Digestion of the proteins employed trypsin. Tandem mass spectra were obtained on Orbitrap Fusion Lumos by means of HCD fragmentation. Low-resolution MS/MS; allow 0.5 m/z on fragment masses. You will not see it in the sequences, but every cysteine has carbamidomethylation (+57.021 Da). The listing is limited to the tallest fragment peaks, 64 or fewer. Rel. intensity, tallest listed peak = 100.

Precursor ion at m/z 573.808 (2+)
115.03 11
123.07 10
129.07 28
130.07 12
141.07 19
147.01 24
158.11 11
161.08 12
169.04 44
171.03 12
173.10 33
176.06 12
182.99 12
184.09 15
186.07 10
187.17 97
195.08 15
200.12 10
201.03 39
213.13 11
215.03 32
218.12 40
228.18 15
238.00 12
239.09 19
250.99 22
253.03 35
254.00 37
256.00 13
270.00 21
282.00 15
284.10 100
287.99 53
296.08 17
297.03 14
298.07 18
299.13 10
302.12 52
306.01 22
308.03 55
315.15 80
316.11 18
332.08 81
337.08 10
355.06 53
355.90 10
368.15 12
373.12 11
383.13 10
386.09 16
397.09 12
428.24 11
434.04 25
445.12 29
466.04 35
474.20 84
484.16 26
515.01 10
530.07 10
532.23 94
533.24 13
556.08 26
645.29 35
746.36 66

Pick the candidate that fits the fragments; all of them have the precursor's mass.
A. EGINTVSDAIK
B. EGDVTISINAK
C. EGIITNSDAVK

Answer B: EGDVTISINAK. Matched b and y ion counts: 4 for A, 9 for B and 3 for C.

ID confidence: 99%
Peak identities:
129.07 y1-H2O
147.01 y1
169.04 b2-H2O
218.12 y2
284.10 b3-H2O
302.12 b3
332.08 y3
373.12 a4
383.13 b4-H2O
445.12 y4
484.16 b5-H2O
532.23 y5
533.24 y5 M+1
645.29 y6
746.36 y7